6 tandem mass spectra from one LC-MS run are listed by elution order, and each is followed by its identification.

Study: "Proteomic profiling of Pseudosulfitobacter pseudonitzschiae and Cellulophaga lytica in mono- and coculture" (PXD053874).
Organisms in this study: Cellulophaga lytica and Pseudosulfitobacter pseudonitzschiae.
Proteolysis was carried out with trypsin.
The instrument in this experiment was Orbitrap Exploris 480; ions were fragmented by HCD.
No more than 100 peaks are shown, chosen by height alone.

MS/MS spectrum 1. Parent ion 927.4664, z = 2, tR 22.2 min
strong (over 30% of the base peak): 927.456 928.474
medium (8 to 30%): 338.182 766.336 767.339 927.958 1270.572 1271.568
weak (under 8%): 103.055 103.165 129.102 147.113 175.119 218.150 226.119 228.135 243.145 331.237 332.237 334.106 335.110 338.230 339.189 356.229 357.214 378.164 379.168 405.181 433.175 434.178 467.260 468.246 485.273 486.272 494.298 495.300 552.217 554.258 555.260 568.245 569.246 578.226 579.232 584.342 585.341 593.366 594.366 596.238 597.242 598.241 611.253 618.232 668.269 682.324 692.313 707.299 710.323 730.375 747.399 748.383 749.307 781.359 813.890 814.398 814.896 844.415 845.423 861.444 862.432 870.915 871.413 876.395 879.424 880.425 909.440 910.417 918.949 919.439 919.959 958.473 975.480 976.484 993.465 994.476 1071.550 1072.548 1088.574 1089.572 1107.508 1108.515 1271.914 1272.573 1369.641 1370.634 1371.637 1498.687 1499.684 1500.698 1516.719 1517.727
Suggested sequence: INKEVYNNIPDTDYR, probability 0.90
Mods: none | Order not shown by the fragments: P10-D11, T12-D13
What each peak is:
175.119	y1+
228.135	b2+
243.145	internal NK
338.182	y2+
339.189	y2+ iso1
356.229	b3+
357.214	internal KEV
467.260	b4-H2O+
468.246	b4-NH3+
485.273	b4+
486.272	b4+ iso1
554.258	y4+
555.260	y4+ iso1
584.342	b5+
585.341	b5+ iso1
730.375	b6-NH3+
747.399	b6+
749.307	y6-NH3+
766.336	y6+
767.339	y6+ iso1
813.890	y13++
814.398	y13++ iso1
814.896	y13++ iso2
844.415	b7-NH3+
845.423	b7-NH3+ iso1
861.444	b7+
870.915	y14++
871.413	y14++ iso1
879.424	y7+
880.425	y7+ iso1
918.949	p-NH3++
927.456	p++
927.958	p++ iso1
958.473	b8-NH3+
975.480	b8+
976.484	b8+ iso1
993.465	y8+
994.476	y8+ iso1
1071.550	b9-NH3+
1072.548	b9-NH3+ iso1
1088.574	b9+
1089.572	b9+ iso1
1107.508	y9+
1108.515	y9+ iso1
1270.572	y10+
1271.568	y10+ iso1
1272.573	y10+ iso2
1369.641	y11+
1370.634	y11+ iso1
1371.637	y11+ iso2
1498.687	y12+
1499.684	y12+ iso1
1500.698	y12+ iso2
1516.719	b13+
1517.727	b13+ iso1

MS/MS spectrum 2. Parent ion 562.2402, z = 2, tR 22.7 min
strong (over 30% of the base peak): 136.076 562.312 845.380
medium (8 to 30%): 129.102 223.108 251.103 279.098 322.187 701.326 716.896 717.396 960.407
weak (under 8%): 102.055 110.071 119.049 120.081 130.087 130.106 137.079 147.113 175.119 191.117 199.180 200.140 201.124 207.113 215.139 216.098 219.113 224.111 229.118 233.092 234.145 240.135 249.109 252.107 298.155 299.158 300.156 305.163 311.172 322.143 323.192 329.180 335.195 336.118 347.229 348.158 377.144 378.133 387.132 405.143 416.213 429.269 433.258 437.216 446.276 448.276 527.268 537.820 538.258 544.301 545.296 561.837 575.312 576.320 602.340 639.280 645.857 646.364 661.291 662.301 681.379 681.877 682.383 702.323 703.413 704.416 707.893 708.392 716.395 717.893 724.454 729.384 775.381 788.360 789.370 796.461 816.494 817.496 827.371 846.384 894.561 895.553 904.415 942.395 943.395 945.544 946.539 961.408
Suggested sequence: YDGSYTDFR, probability 0.99
Mods: none | Order not shown by the fragments: none
What each peak is:
120.081	F immonium
136.076	Y immonium
137.079	Y immonium iso1
175.119	y1+
251.103	a2+
252.107	a2+ iso1
279.098	b2+
305.163	y2-NH3+
322.187	y2+
323.192	y2+ iso1
336.118	b3+
405.143	b4-H2O+
437.216	y3+
538.258	y4+
701.326	y5+
702.323	y5+ iso1
788.360	y6+
789.370	y6+ iso1
827.371	y7-H2O+
845.380	y7+
846.384	y7+ iso1
942.395	y8-H2O+
943.395	y8-H2O+ iso1
960.407	y8+
961.408	y8+ iso1

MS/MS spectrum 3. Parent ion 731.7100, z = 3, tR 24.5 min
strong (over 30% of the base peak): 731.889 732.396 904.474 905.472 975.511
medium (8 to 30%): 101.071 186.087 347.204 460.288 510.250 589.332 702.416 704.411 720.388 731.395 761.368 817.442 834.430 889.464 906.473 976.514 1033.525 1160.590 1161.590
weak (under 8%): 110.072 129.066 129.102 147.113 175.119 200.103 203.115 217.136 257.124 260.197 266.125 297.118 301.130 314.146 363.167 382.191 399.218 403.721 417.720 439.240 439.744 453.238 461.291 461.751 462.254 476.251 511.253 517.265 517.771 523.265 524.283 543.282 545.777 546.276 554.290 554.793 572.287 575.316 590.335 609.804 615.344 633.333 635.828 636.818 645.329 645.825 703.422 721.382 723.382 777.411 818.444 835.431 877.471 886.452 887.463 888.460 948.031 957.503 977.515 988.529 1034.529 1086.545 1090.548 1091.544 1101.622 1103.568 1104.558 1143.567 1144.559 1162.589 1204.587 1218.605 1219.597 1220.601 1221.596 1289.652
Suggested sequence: MIHQPLGGAQGQASDIEITAR, probability 0.99
Mods: none | Order not shown by the fragments: M1-H3, P5-L6, T19-A20
What each peak is:
101.071	Q immonium
110.072	H immonium
129.066	internal GA
175.119	y1+
186.087	internal QG
200.103	internal AQ
217.136	a2+
257.124	internal GAQ
266.125	internal HQ
314.146	internal QGQ
347.204	y3+
382.191	b3+
417.720	b8++
453.238	b9++
460.288	y4+
461.291	y4+ iso1
510.250	b4+
511.253	b4+ iso1
517.265	b10++
517.771	b10++ iso1
524.283	internal PLGGAQ
543.282	y10-H2O++
545.777	b11++
546.276	b11++ iso1
572.287	y11-NH3++
589.332	y5+
590.335	y5+ iso1
609.804	b12++
635.828	y12-H2O++
636.818	b13-NH3++
645.329	b13++
645.825	b13++ iso1
702.416	y6+
703.422	y6+ iso1
720.388	b6+
777.411	b7+
817.442	y7+
818.444	y7+ iso1
834.430	b8+
835.431	b8+ iso1
887.463	b9-H2O+
888.460	b9-H2O+ iso1
904.474	y8+
905.472	y8+ iso1
906.473	y8+ iso2
957.503	y9-H2O+
975.511	y9+
976.514	y9+ iso1
977.515	y9+ iso2
1033.525	b10+
1034.529	b10+ iso1
1086.545	y10-NH3+
1090.548	b11+
1091.544	b11+ iso1
1103.568	y10+
1143.567	y11-NH3+
1160.590	y11+
1161.590	y11+ iso1
1162.589	y11+ iso2
1218.605	b12+
1219.597	b12+ iso1
1289.652	b13+

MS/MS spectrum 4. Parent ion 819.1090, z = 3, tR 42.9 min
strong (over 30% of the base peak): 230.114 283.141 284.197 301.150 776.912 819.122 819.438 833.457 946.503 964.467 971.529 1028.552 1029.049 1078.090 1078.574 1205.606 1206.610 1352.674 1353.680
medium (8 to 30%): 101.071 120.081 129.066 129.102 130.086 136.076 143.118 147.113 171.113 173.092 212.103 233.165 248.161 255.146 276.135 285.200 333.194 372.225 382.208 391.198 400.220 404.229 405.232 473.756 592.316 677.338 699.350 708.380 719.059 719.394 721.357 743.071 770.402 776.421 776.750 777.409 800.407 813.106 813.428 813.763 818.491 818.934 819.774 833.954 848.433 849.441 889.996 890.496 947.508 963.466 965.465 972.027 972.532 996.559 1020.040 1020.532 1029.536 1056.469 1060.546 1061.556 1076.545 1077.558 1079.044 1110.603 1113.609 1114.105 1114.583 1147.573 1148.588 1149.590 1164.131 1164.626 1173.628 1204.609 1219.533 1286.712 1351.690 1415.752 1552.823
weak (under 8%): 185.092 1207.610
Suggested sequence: GATAVNYLLHEILNPKENMVTK, probability 0.99
Mods: none | Order not shown by the fragments: G1-A2, N18-V20
What each peak is:
101.071	a2+
129.066	b2+
129.102	y1-H2O+
130.086	y1-NH3+
136.076	Y immonium
143.118	internal AV-CO
147.113	y1+
171.113	internal AV
173.092	internal AT
212.103	b3-H2O+
230.114	b3+
248.161	y2+
283.141	b4-H2O+
301.150	b4+
372.225	a5+
382.208	b5-H2O+
391.198	internal NYL
400.220	b5+
473.756	y8++
592.316	y5+
699.350	internal PKENMV
708.380	y12++
721.357	y6+
776.421	y20+++
776.750	y20+++ iso1
776.912	y13++
777.409	y13++ iso1
813.106	p-H2O+++
813.428	p-NH3+++
813.763	p-NH3+++ iso1
833.457	y14++
833.954	y14++ iso1
849.441	y7+
889.996	y15++
890.496	y15++ iso1
946.503	y8+
947.508	y8+ iso1
971.529	y16++
972.027	y16++ iso1
972.532	y16++ iso2
1020.040	y17-NH3++
1028.552	y17++
1029.049	y17++ iso1
1060.546	y9+
1061.556	y9+ iso1
1078.090	y18++
1113.609	y19++
1114.105	y19++ iso1
1164.131	y20++
1164.626	y20++ iso1
1173.628	y10+
1286.712	y11+
1415.752	y12+
1552.823	y13+

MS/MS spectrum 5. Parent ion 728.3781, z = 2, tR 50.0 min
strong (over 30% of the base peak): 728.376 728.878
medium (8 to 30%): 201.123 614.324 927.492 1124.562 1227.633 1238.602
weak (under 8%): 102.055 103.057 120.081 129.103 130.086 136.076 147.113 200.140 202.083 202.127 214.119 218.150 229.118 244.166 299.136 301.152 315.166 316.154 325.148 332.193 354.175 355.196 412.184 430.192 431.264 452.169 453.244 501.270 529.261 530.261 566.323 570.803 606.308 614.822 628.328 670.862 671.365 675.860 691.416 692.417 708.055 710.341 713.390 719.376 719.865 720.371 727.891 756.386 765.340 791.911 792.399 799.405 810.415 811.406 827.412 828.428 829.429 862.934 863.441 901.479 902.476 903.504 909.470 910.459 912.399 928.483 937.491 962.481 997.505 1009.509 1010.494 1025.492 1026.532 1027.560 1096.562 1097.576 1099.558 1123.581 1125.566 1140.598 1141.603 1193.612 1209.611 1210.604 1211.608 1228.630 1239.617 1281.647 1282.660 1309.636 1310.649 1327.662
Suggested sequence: DISNVVDFIVNAK with a sodium ion in place of a proton (+21.982 Da); the site is not settled, probability 0.90
What each peak is:
120.081	F immonium
129.103	y1-H2O+
130.086	y1-NH3+
147.113	y1+
200.140	y2-H2O+
201.123	a2+
202.083	internal SN
202.127	a2+ iso1
214.119	internal NV
218.150	y2+
229.118	b2+
301.152	internal SNV
315.166	y3-NH3+
316.154	b3+
332.193	y3+
412.184	b4-H2O+
430.192	b4+
431.264	y4+
501.270	a5+
529.261	b5+
530.261	b5+ iso1
570.803	y10++
614.324	y11++
614.822	y11++ iso1
628.328	b6+
670.862	y12++
671.365	y12++ iso1
691.416	y6+
692.417	y6+ iso1
719.376	p-H2O++
719.865	p-NH3++
720.371	p-NH3++ iso1
728.376	p++
728.878	p++ iso1
765.340	b7+
810.415	y7-H2O+
811.406	y7-NH3+
828.428	y7+
829.429	y7+ iso1
909.470	y8-H2O+
910.459	y8-NH3+
912.399	b8+
927.492	y8+
1025.492	b9+
1096.562	a10+
1123.581	y10-NH3+
1124.562	b10+
1125.566	b10+ iso1
1140.598	y10+
1141.603	y10+ iso1
1209.611	y11-H2O+
1210.604	y11-NH3+
1211.608	y11-NH3+ iso1
1227.633	y11+
1228.630	y11+ iso1
1238.602	b11+
1281.647	a12+
1282.660	a12+ iso1
1309.636	b12+
1310.649	b12+ iso1

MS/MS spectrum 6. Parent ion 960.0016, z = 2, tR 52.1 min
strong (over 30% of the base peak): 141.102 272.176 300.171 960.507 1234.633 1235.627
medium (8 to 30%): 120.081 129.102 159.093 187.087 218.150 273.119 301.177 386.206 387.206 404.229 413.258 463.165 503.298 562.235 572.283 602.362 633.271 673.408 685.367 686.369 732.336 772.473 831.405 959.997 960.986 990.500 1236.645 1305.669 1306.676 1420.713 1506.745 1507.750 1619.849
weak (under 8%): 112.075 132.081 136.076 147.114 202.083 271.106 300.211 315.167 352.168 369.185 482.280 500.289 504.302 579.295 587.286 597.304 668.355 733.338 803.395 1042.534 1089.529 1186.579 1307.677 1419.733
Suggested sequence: LWISNAPFCDVAVVWAK, probability 0.90
What each peak is:
120.081	F immonium
129.102	y1-H2O+
147.114	y1+
159.093	W immonium
202.083	internal SN
218.150	y2+
272.176	a2+
273.119	internal SNA
300.171	b2+
301.177	b2+ iso1
315.167	internal ISN
386.206	internal ISNA
387.206	internal WIS
404.229	y3+
413.258	b3+
463.165	internal PFCD
482.280	b4-H2O+
500.289	b4+
503.298	y4+
504.302	y4+ iso1
562.235	internal PFCDV
597.304	b5-NH3+
602.362	y5+
633.271	internal PFCDVA
673.408	y6+
685.367	b6+
686.369	b6+ iso1
772.473	y7+
959.997	p++
990.500	y9+
1234.633	y11+
1235.627	y11+ iso1
1305.669	y12+
1306.676	y12+ iso1
1307.677	y12+ iso2
1419.733	y13+
1506.745	y14+
1507.750	y14+ iso1
1619.849	y15+